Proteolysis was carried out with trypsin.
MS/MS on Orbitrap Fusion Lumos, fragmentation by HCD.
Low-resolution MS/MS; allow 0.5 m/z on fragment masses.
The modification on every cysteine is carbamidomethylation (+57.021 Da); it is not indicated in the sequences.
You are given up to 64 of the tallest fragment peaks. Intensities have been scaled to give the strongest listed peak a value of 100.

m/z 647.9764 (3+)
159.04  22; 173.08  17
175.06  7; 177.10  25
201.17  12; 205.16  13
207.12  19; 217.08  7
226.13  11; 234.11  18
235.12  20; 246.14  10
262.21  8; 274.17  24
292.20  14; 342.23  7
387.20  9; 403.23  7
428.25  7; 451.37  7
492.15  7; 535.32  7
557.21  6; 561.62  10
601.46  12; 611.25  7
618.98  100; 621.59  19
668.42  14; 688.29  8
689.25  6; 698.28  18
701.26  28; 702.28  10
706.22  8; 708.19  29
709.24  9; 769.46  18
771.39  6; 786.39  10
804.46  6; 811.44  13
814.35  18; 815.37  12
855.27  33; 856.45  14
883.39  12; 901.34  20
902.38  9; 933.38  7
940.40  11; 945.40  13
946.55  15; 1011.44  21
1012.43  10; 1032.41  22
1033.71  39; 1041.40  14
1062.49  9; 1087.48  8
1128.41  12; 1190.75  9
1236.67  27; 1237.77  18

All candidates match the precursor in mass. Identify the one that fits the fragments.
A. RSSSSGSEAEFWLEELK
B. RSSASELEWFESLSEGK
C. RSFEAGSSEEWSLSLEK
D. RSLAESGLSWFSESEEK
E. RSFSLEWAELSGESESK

D - RSLAESGLSWFSESEEK. Looking at matched b and y ions, we get 0 for A, 1 for B, 0 for C, 15 for D and 2 for E.

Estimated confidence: 99%
Fragment matches: 159.04 [immonium W]; 226.13 [b(2)-H2O]; 387.20 [y(3)-H2O]; 451.37 [b(9)²⁺]; 492.15 [y(4)]; 535.32 [b(10)-H2O²⁺]; 557.21 [b(5)]; 621.59 [y(10)²⁺]; 701.26 [b(7)]; 702.28 [b(7) M+1]; 708.19 [y(6)]; 709.24 [y(6) M+1]; 769.46 [b(14)²⁺]; 814.35 [b(8)]; 815.37 [b(8) M+1]; 855.27 [y(7)]; 856.45 [y(7) M+1]; 883.39 [b(9)-H2O]; 901.34 [b(9)]; 902.38 [b(9) M+1]; 1041.40 [y(8)]; 1087.48 [b(10)]; 1128.41 [y(9)]